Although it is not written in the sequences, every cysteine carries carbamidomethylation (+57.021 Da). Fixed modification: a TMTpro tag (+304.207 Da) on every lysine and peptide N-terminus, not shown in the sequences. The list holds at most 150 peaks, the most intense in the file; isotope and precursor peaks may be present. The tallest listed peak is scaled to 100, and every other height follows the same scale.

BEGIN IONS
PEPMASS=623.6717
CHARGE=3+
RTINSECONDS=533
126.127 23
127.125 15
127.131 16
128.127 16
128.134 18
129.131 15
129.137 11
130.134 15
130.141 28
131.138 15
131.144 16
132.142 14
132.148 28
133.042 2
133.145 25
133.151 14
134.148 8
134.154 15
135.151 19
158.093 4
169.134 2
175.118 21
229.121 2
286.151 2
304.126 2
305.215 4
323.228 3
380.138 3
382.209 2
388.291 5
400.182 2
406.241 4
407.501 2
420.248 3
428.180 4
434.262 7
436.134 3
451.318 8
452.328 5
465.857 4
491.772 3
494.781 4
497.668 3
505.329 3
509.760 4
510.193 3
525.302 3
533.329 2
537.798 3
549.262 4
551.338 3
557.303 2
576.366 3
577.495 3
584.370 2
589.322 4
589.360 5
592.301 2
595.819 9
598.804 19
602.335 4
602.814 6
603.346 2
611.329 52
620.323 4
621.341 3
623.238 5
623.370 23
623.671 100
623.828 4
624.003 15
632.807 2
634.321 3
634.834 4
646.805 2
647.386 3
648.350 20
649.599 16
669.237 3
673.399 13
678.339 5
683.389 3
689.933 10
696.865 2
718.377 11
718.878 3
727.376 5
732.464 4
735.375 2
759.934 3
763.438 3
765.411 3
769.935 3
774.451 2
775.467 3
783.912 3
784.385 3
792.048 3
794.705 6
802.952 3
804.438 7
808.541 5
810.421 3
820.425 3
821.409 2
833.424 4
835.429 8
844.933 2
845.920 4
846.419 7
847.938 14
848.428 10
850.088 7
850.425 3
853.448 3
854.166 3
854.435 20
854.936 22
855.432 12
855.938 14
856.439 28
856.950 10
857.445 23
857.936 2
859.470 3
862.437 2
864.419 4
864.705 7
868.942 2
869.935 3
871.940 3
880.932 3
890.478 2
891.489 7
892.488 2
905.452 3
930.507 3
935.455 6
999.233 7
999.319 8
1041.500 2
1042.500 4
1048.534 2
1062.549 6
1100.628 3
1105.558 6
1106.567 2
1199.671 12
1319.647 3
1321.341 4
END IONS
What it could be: none found

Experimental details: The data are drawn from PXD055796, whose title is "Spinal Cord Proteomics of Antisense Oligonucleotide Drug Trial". Sample origin: Homo sapiens. Sample conditions: run type: fraction series; material: spinal cord tissue; extract: high-pH reversed-phase peptide fraction; fraction: 60. Enzyme used for proteolysis: trypsin. The measurements used Orbitrap Astral as the mass spectrometer and HCD for fragmentation.